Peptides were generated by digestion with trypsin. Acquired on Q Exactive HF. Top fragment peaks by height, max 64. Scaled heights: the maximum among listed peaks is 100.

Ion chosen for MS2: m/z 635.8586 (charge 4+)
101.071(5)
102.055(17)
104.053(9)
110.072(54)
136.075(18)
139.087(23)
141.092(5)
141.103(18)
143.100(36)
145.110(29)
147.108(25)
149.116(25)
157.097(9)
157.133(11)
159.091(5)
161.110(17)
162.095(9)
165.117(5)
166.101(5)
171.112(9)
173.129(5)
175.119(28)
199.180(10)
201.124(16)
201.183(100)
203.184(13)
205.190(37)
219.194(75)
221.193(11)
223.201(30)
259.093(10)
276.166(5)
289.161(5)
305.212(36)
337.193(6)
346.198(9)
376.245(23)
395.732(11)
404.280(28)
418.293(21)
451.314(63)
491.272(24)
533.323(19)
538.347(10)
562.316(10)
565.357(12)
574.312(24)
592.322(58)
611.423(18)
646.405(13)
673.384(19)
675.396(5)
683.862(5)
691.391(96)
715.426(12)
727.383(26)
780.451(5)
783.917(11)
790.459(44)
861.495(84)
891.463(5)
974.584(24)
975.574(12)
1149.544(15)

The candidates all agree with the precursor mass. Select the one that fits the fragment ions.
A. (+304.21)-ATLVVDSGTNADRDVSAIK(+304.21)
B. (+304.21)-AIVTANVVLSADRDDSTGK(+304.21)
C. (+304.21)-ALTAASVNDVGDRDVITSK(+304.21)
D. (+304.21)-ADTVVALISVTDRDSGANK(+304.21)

D
Looking at matched b and y ions, we get 2 for A, 2 for B, 3 for C and 13 for D.

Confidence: very high, 99%
Identified fragments: 451.314 -> y1 | 565.357 -> y2 | 780.451 -> y5 | 683.862 -> y10²⁺ | 727.383 -> y11²⁺ | 783.917 -> y12²⁺ | 376.245 -> b1 | 491.272 -> b2 | 592.322 -> b3 | 691.391 -> b4 | 790.459 -> b5 | 861.495 -> b6 | 974.584 -> b7 | 574.312 -> b3-H2O | 673.384 -> b4-H2O | 305.212 -> intact tag